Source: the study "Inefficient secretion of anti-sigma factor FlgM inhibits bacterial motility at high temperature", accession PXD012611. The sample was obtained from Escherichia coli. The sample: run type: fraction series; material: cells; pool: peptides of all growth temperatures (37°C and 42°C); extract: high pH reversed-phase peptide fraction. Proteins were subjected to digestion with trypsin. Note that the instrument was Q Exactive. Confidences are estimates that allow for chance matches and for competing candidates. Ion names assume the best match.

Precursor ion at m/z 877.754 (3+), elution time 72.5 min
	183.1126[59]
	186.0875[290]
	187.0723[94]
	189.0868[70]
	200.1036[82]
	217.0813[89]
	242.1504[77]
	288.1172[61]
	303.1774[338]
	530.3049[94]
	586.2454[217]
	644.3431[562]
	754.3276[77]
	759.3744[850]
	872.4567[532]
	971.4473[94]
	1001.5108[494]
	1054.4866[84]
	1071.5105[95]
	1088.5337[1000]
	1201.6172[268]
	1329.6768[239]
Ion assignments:
* 303.1774 = y2
* 530.3049 = y4
* 644.3431 = y5
* 759.3744 = y6
* 872.4567 = y7
* 1001.5108 = y8
* 1088.5337 = y9
* 1201.6172 = y10
* 1329.6768 = y12
* 186.0875 = b2
* 586.2454 = b6
* 971.4473 = b10
* 1071.5105 = y9-NH3
* 1054.4866 = b11-H2O
* 187.0723 = internal AN[Deamidated]
* 189.0868 = internal SE-CO
* 200.1036 = internal AQ
* 217.0813 = internal SE
* 242.1504 = internal LQ
* 288.1172 = internal TEG
Best candidate: NAN[Deamidated]DGISVAQTTEGALSEIN[Deamidated]NNLQR
Confidence: about even
Could also be: N[Deamidated]ANDGISVAQTTEGALSEIN[Deamidated]NNLQR - less likely; NAN[Deamidated]DGISVAQTTEGALSEINN[Deamidated]NLQR - less likely
Same sequence; the site is what is uncertain.
Source protein: Flagellin (fliC, P04949) | Location: 67-91